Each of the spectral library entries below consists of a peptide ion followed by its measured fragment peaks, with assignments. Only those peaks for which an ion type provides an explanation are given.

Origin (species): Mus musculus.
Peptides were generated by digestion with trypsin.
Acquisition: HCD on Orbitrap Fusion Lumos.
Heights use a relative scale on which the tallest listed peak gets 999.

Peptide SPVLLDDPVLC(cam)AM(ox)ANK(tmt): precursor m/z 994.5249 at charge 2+
133.043 | 65 = imm C(cam) / 157.097 | 295 = a2 / 185.092 | 417 = b2 / 230.170 | 462 = tag ion /
266.150 | 256 = b3-H2O / 284.161 | 999 = b3 / 310.213 | 204 = internal-PVL / 312.155 | 79 = internal-DPV /
328.114 | 53 = internal-DDP / 344.146 | 87 = internal-LDD / 369.250 | 201 = a4 / 376.276 | 268 = y1 /
379.234 | 110 = b4-H2O / 397.245 | 407 = b4 / 425.239 | 50 = internal-DPVL / 427.182 | 53 = internal-DDPV /
457.229 | 51 = internal-LLDD / 473.292 | 60 = y2-NH3 / 490.319 | 293 = y2 / 510.329 | 59 = b5 /
561.356 | 336 = y3 / 644.393 | 347 = y4-CH4SO / 653.349 | 61 = internal-PVLLDD / 708.391 | 79 = y4 /
715.430 | 308 = y5-CH4SO / 779.429 | 113 = y5 / 875.461 | 534 = y6-CH4SO / 939.459 | 156 = y6 /
988.544 | 368 = y7-CH4SO / 1052.542 | 85 = y7 / 1087.612 | 58 = y8-CH4SO / 1184.666 | 474 = y9-CH4SO /
1248.665 | 117 = y9 / 1299.697 | 118 = y10-CH4SO / 1414.719 | 64 = y11-CH4SO
P(correct): 0.99

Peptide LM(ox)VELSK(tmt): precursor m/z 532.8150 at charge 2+
183.113 | 46 = internal-LS-H2O / 197.128 | 143 = b2-CH4SO / 201.123 | 46 = internal-LS / 219.116 | 150 = internal-M(ox)V-CO /
229.118 | 78 = internal-VE / 230.170 | 258 = tag ion / 243.134 | 14 = internal-EL / 247.111 | 78 = internal-M(ox)V /
261.127 | 557 = b2 / 296.197 | 64 = b3-CH4SO / 342.203 | 19 = internal-VEL / 353.217 | 14 = y4(2+) /
360.195 | 107 = b3 / 376.154 | 90 = internal-M(ox)VE / 376.276 | 332 = y1 / 425.240 | 41 = b4-CH4SO /
445.298 | 26 = y2-H2O / 461.244 | 14 = a4 / 463.308 | 846 = y2 / 489.238 | 37 = b4 /
500.816 | 36 = precursor-CH4SO(2+) / 558.382 | 21 = y3-H2O / 576.392 | 797 = y3 / 687.424 | 163 = y4-H2O /
705.434 | 824 = y4 / 786.492 | 31 = y5-H2O / 804.503 | 999 = y5 / 887.540 | 32 = y6-CH4SO
P(correct): 0.99

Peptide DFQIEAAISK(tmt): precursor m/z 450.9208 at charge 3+
120.081 | 118 = imm F / 183.076 | 10 = internal-EA-H2O / 201.087 | 25 = internal-EA / 214.155 | 50 = internal-QI-CO /
215.139 | 20 = internal-IE-CO / 225.123 | 35 = internal-IE-H2O / 230.170 | 110 = tag ion / 235.108 | 307 = a2 /
242.150 | 19 = internal-QI / 243.134 | 51 = internal-IE / 245.092 | 16 = b2-H2O / 263.103 | 91 = b2 /
276.134 | 71 = internal-FQ / 314.171 | 32 = internal-IEA / 353.182 | 23 = internal-QIE-H2O / 371.192 | 22 = internal-QIE /
373.150 | 23 = b3-H2O / 376.276 | 302 = y1 / 391.161 | 149 = b3 / 445.297 | 20 = y2-H2O /
463.307 | 999 = y2 / 504.245 | 37 = b4 / 558.381 | 14 = y3-H2O / 576.391 | 147 = y3 /
633.287 | 15 = b5 / 647.428 | 42 = y4 / 704.324 | 12 = b6 / 718.465 | 29 = y5 /
847.507 | 20 = y6
P(correct): 0.99